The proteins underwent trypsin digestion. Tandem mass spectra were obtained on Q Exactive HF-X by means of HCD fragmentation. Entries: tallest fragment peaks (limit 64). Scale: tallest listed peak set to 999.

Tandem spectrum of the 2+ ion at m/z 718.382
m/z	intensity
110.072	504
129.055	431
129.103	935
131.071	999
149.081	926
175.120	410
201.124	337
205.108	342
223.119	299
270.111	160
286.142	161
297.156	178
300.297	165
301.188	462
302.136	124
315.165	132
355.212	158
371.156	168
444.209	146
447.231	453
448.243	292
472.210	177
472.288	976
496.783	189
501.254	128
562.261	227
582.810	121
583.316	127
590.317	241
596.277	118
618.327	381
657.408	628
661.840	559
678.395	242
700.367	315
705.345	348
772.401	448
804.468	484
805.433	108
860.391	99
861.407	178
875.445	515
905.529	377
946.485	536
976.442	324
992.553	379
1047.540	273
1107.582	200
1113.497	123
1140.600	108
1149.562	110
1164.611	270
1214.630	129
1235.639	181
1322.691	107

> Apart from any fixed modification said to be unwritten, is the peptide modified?
The answer is no.

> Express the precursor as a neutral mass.
1434.749 Da, which is the difference m/z − 1.00728 multiplied by 2.

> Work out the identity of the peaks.
y1 175.120, y4 472.288, y6 657.408, y7 804.468, y8 905.529, y9 992.553, y9^2+ 496.783, y10 1107.582, y11 1164.611, y11^2+ 582.810, y12 1235.639, y12^2+ 618.327, y13 1322.691, y13^2+ 661.840, b2 201.124, b5 444.209, b10-H2O 946.485, y11^2+ M+1 583.316

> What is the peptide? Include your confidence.
LSAGDSTFGKPTVR (99%)

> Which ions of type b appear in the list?
b2 and b5.

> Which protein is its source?
Pv-fam-g protein (PF3D7_1455300, Q8IKS5), residues 13 to 26.

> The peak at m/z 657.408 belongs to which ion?
m/z 657.408 is identified as y6, representing the last 6 residues (GKPTVR), charge 1+.

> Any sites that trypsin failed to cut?
No, none.